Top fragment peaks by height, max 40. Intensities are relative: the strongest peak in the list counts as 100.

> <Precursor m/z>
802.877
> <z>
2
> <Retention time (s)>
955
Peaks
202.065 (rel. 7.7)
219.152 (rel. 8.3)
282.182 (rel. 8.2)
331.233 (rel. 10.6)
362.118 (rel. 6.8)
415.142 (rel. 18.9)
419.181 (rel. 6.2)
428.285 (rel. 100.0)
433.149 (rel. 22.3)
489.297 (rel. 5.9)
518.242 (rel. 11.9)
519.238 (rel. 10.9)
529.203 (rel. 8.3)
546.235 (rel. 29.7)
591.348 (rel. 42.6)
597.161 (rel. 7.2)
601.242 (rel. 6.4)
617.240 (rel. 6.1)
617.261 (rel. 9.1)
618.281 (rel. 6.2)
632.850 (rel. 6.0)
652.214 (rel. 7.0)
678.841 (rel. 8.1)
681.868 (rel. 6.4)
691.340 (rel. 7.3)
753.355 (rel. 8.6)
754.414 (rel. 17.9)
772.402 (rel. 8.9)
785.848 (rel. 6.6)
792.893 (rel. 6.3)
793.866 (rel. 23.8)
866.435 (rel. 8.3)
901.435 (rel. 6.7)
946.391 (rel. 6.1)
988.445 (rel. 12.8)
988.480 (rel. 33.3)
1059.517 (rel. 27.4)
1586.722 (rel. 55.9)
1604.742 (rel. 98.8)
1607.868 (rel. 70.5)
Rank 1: AC[Carbamidomethyl]SNLASM[Oxidation]YYPLAK, 99%
PTMs: carbamidomethylation on C2 and oxidation on M8; Calculated mass: 1603.7375 Da; Matched intensity: 58%; Backbone bonds with an ion: 7 of 13; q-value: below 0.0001; Protein: Serine/threonine-protein kinase TOR1 (TOR1, P35169); Location: 1255-1268; Precursor neutral mass: 1603.739 Da; Stretches of unproven order: A1-N4, S7-M8, L12-K14
Peak identities:
int(PLA) 282.182
y3 331.233
b4-H2O 415.142
y4 428.285
b4 433.149
b5-NH3 529.203
b5 546.235
y5 591.348
y6 754.414
precursor-H2O++ 793.866
y8 988.480
y9 1059.517
precursor 1604.742

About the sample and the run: The sample comes from Saccharomyces cerevisiae. Sample conditions: strain: BY4741; material: isolated vacuoles; genotype: vps35 deletion; time: stationary phase. The protein sample was treated with trypsin for digestion. Instrument of acquisition: timsTOF Pro.